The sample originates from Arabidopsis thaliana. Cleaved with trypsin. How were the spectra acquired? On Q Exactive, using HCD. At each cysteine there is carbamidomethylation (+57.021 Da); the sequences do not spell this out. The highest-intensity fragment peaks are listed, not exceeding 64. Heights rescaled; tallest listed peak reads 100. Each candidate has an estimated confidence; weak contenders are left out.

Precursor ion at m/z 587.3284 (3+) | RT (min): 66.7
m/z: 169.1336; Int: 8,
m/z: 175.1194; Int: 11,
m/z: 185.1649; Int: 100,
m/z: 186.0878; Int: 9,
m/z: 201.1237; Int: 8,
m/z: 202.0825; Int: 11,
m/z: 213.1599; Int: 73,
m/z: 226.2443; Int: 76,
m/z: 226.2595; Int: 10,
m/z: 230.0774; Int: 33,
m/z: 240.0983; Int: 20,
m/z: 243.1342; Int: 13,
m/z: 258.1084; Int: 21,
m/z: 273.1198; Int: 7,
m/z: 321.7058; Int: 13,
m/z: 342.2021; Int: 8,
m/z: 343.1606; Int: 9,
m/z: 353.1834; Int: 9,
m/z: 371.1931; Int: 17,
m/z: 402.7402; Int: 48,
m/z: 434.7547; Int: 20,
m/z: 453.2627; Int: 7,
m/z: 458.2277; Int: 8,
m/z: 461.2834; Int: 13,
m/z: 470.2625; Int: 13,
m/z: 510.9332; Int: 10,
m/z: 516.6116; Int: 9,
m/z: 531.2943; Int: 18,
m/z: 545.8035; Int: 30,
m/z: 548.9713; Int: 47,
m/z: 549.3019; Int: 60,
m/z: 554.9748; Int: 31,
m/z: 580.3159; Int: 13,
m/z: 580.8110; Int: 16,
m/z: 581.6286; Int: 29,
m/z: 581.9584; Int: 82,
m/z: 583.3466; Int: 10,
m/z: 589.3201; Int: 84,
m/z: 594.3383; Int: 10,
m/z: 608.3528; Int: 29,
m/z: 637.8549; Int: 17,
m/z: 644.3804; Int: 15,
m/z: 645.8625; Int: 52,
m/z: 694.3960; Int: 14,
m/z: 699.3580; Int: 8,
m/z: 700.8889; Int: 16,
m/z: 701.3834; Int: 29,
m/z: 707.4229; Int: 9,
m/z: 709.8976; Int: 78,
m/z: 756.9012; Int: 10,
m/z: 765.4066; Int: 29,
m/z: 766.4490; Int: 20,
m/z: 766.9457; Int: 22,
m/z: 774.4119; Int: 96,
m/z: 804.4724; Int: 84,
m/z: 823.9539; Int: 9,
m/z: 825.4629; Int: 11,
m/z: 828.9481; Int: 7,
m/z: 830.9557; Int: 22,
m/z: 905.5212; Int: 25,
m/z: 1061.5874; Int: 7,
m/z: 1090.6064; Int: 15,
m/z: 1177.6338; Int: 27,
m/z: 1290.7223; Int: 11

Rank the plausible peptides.
VLEQLSGQTPVFSKAR
Posterior probability: 0.99
Close rivals: none

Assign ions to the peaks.
175.1194 [y1]; 185.1649 [a2]; 186.0878 [int(GQ)]; 201.1237 [int(LS)]; 213.1599 [b2]; 240.0983 [int(EQ-H2O)]; 243.1342 [int(LE)]; 258.1084 [int(EQ)]; 273.1198 [int(SGQ)]; 342.2021 [b3]; 353.1834 [int(LEQ-H2O)]; 371.1931 [int(LEQ)]; 402.7402 [y7^2+]; 453.2627 [y8^2+]; 458.2277 [int(EQLS)]; 461.2834 [y4]; 470.2625 [b4]; 516.6116 [y14^3+]; 545.8035 [y10^2+]; 580.3159 [y11-H2O^2+]; 580.8110 [y11-NH3^2+]; 583.3466 [b5]; 589.3201 [y11^2+]; 608.3528 [y5]; 645.8625 [y12^2+]; 700.8889 [y13-H2O^2+]; 701.3834 [y13-NH3^2+]; 707.4229 [y6]; 709.8976 [y13^2+]; 765.4066 [y14-H2O^2+]; 774.4119 [y14^2+]; 804.4724 [y7]; 830.9557 [y15^2+]; 905.5212 [y8]; 1090.6064 [y10]; 1177.6338 [y11]; 1290.7223 [y12]